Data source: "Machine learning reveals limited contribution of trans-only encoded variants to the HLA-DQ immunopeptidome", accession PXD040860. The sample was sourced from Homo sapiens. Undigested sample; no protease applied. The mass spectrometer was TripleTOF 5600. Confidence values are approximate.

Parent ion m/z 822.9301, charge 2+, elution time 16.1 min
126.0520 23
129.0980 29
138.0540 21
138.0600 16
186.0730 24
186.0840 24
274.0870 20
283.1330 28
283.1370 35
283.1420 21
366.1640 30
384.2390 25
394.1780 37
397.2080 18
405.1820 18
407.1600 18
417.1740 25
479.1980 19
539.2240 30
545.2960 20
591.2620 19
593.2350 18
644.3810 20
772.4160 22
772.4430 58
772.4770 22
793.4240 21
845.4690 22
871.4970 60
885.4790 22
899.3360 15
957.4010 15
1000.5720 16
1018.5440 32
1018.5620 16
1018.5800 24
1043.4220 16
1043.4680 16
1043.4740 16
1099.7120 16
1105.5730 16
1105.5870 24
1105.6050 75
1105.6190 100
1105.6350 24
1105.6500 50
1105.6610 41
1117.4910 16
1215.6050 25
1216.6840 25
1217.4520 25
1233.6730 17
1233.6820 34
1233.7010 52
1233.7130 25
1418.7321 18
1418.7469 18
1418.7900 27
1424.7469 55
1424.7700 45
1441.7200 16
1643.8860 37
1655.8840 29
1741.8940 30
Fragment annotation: y10 1105.6050; y8 871.4970; y7 772.4430; b13-H2O 1424.7469; b4-H2O 394.1780; y11-H2O 1215.6050; int(QVR) 384.2390; int(PGQ) 283.1420; y6 644.3810; y5 545.2960; y13 1418.7321; y11 1233.6730; y9 1018.5620; y9-H2O 1000.5720
Hits:
  EPGQQSFVQVRVSPS, probability 0.99
Chemical formula: C71H113N21O24 | Backbone bonds with an ion: 8 of 14 | Source protein: Endoglin (ENG, P17813) | Taxon: Homo sapiens